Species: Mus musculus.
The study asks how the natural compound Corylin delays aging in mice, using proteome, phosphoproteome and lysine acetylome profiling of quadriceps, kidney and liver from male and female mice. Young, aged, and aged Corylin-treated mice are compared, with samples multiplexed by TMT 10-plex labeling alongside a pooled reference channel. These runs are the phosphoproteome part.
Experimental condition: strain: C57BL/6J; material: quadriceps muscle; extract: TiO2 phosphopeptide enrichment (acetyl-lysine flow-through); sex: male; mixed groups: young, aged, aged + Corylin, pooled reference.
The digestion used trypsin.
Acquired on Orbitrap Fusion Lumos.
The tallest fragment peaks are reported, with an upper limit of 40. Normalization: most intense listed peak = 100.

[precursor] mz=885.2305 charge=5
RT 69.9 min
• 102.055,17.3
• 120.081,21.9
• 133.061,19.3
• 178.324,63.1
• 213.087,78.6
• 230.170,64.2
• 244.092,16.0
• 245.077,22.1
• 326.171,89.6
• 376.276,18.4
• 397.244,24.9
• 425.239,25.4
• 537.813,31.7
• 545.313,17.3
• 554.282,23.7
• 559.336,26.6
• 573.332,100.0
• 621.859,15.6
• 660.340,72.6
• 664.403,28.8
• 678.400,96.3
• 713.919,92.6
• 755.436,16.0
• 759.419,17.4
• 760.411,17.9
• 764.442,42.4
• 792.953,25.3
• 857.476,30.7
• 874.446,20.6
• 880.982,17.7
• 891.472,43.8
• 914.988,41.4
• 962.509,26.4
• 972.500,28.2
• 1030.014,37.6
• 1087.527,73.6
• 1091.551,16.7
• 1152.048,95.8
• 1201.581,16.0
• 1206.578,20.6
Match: [TMT6plex]-Q[Deamidated]SVDGK[TMT6plex]APLATGEDDDDEVPDLVENFDEASK[TMT6plex]NEAN
How sure: 75%
Close rivals: another sequence or form (25%)
Peak assignments: immonium E (102.055); immonium F (120.081); y1 (133.061); int PD (213.087); tag ion (230.170); int EN (244.092); int ED (245.077); int EVP (326.171); int VPDL (425.239); b6 2+ (537.813); b3 (545.313); int PDLVE (554.282); int SK[TMT6plex]N (559.336); b7 2+ (573.332); b8 2+ (621.859); b4 (660.340); b9 2+ (678.400); b10 2+ (713.919); b11-H2O 2+ (755.436); b11 2+ (764.442); b12 2+ (792.953); b13 2+ (857.476); y6-NH3 (874.446); y6 (891.472); b14 2+ (914.988); y7 (962.509); b15 2+ (972.500); b16 2+ (1030.014); b17 2+ (1087.527); y8 (1091.551); b18 2+ (1152.048); b19 2+ (1201.581); y9 (1206.578)